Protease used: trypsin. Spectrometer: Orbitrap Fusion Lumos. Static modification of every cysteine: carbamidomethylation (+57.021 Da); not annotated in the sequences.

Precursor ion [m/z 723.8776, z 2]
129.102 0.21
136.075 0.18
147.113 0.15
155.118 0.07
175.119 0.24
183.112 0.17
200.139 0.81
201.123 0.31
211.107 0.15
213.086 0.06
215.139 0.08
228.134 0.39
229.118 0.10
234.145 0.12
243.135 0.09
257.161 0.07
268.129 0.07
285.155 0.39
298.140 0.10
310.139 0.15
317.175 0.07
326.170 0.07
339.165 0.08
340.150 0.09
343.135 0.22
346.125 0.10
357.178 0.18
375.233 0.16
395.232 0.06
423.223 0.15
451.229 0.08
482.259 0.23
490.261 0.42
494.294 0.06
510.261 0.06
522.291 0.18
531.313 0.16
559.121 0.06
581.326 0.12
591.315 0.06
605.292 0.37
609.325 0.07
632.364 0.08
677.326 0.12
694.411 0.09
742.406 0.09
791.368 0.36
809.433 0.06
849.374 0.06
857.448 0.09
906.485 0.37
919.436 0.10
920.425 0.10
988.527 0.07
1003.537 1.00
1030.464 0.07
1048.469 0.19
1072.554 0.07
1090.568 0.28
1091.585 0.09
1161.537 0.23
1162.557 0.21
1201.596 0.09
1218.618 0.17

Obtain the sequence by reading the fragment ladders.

Since the precursor at m/z 723.8776 has charge 2+, its neutral mass is 1445.741 Da.

y ions, from the C-terminus, starting at water plus a proton (19.018):
y1 147.113: +128.095 = K
y2 234.145: +87.032 = S
y4 482.259: +248.114 = a gap that fits F + T (order open)
y5 581.326: +99.067 = V
y6 694.411: +113.085 = L/I
y7 809.433: +115.022 = D
y8 906.485: +97.052 = P
y9 1003.537: +97.052 = P
y10 1090.568: +87.031 = S
What remains between the final y ion and the whole peptide (MH+)? 356.18 = an unresolved gap

b ions read from the N-terminal end; the starting point is a proton (1.007):
b2 228.134: +227.127 = a gap that fits A + R, or L/I + N, or Q + V (order open)
b3 357.178: +129.044 = E

Partial sequence: [227.127]ESPPDLV[248.114]SK. Read L as L or I.

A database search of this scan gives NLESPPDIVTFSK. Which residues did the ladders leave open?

NL weighs 227.127, for the gap of 227.127.
TF weighs 248.116, for the gap of 248.114.
The peptide's calculated mass is 1445.740 Da.

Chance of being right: 0.99
Peak annotations: y1 at 147.11, y2 at 234.15, y4 at 482.26, y5 at 581.33, y6 at 694.41, y7 at 809.43, y8 at 906.49, y9 at 1003.54, y10 at 1090.57, b2 at 228.13, b3 at 357.18, y1-H2O at 129.10, y10-H2O at 1072.55, y11-H2O at 1201.60, b2-NH3 at 211.11, b3-H2O at 339.17, b3-NH3 at 340.15, a2 at 200.14, int. PPD at 310.14, int. PDI at 326.17, int. PPDI at 423.22, int. PPDIV at 522.29